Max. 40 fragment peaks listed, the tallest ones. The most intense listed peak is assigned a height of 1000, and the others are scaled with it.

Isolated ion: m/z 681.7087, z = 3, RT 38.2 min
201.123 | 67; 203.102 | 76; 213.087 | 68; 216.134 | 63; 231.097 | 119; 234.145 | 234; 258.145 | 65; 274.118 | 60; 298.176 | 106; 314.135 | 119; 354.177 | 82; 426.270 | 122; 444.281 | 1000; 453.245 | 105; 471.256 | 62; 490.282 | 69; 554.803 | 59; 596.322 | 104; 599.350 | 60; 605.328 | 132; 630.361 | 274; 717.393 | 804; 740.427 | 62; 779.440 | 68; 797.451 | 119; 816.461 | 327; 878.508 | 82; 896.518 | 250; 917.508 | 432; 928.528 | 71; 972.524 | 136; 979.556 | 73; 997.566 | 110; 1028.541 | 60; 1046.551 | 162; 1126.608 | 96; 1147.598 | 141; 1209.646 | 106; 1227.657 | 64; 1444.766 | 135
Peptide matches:
1. VGTGGVKPTVTETVSWPLSK [very strong, 99%]
Mods: none
Chemical formula: C92H151N23O29
Precursor mass error: -0.3 ppm
What each peak is: 201.123 [internal-TV] | 203.102 [internal-TE-CO] | 213.087 [internal-TE-H2O] | 216.134 [y2-H2O] | 231.097 [internal-TE] | 234.145 [y2] | 258.145 [b3] | 274.118 [internal-SW] | 298.176 [internal-PTV] | 354.177 [b5-H2O] | 426.270 [y4-H2O] | 444.281 [y4] | 453.245 [b6-H2O] | 471.256 [b6] | 490.282 [b11-H2O 2+] | 554.803 [b12-H2O 2+] | 599.350 [b7] | 605.328 [b13-H2O 2+] | 630.361 [y5] | 717.393 [y6] | 779.440 [b9-H2O] | 797.451 [b9] | 816.461 [y7] | 878.508 [b10-H2O] | 896.518 [b10] | 917.508 [y8] | 972.524 [y19 2+] | 979.556 [b11-H2O] | 997.566 [b11] | 1028.541 [y9-H2O] | 1046.551 [y9] | 1126.608 [b12] | 1147.598 [y10] | 1209.646 [b13-H2O] | 1227.657 [b13] | 1444.766 [y13]

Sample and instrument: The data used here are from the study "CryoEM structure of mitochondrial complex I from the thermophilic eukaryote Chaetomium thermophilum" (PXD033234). The sample originates from Thermochaetoides thermophila. Experimental condition: material: purified mitochondrial complex I. Proteolysis was carried out with trypsin. Fragmentation was carried out by HCD, with Orbitrap Fusion Lumos as the instrument.